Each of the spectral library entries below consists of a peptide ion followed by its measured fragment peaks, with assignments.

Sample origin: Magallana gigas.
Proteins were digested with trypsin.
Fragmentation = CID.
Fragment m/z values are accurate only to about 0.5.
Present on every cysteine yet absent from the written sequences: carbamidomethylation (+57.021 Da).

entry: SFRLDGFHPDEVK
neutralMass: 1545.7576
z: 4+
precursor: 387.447
mz: [129.13,186.12,187.14,207.12,208.21,235.15,238.83,246.23,258.93,273.24,274.25,287.27,294.34,301.36,308.90,310.13,310.77,316.27,317.23,321.31,322.85,342.30,344.13,348.55,359.29,360.24,364.99,367.60,369.33,370.27,371.50,378.72,419.51,425.47,428.72,432.51,434.79,436.99,438.49,439.38,464.91,465.84,466.73,467.36,469.68,470.47,471.92,480.98,481.91,487.59,490.59,504.30,516.28,517.31,522.39,534.38,545.21,546.22,578.86,587.14,588.27,608.13,644.36,651.59]
y: [2,2,2,18,2,4,5,10,5,2,3,2,25,4,11,6,3,11,2,3,9,3,2,2,12,2,2,2,2,3,3,12,2,8,3,7,14,2,100,3,28,4,6,5,3,2,3,17,5,74,2,2,22,6,10,7,7,2,3,7,2,4,2,6]
label: [null,null,null,"a2",null,"b2",null,"y2",null,null,null,null,"y5^2",null,null,null,null,null,null,null,null,null,null,null,null,null,null,null,null,null,null,null,null,null,null,null,"b11^3",null,"y11^3",null,"y8^2",null,null,null,null,null,null,"b8^2",null,"y12^3",null,null,null,null,"y9^2",null,null,null,null,null,null,null,null,null]
Conf.: 99%